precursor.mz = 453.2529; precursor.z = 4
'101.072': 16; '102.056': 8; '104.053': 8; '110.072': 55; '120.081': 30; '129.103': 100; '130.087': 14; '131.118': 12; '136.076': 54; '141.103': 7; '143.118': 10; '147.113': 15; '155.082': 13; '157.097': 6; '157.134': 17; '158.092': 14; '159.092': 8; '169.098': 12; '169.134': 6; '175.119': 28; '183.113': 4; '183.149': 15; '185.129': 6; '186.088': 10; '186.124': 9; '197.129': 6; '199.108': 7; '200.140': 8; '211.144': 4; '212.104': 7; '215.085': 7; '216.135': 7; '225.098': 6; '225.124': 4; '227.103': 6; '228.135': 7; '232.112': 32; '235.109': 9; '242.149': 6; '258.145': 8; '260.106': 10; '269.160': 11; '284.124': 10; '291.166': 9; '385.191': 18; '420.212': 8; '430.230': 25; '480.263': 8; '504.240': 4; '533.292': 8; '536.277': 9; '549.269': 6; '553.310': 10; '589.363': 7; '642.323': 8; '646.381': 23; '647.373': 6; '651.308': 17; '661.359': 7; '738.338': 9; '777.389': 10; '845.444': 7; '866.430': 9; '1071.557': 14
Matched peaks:
129.103  y1-18
430.230  y4
101.072  imm Q
147.113  y1
1071.557  y10
130.087  y1-17
536.277  y10^2
104.053  imm M
102.056  imm E
258.145  y2-18
845.444  y8
242.149  b2
225.124  b2-17
Proposed sequence: LQALNAKPEGMVKPGEK, 0.90
Mods: none | Molecular formula: C79H136N22O24S | Precursor mass error: +0.4 ppm | Matched intensity: 27% | Bonds covered: 5 of 16 | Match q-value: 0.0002 | Precursor neutral mass: 1808.982 Da | Residues the ladder does not order: L1-Q2, A3-K7, P8-E9, G10-K13, P14-E16

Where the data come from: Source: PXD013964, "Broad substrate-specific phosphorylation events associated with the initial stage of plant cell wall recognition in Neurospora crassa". The sample was sourced from Neurospora crassa. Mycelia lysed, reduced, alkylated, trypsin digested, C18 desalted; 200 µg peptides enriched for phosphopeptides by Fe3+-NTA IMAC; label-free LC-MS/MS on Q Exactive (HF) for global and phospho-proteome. The sample: strain: FGSC 2489; genotype: wild type; medium: Vogel's salts, pre-grown on 2% sucrose; treatment: D-galacturonic acid + L-rhamnose; dose: 1 mM each; time: 2 minute. Digestion: trypsin.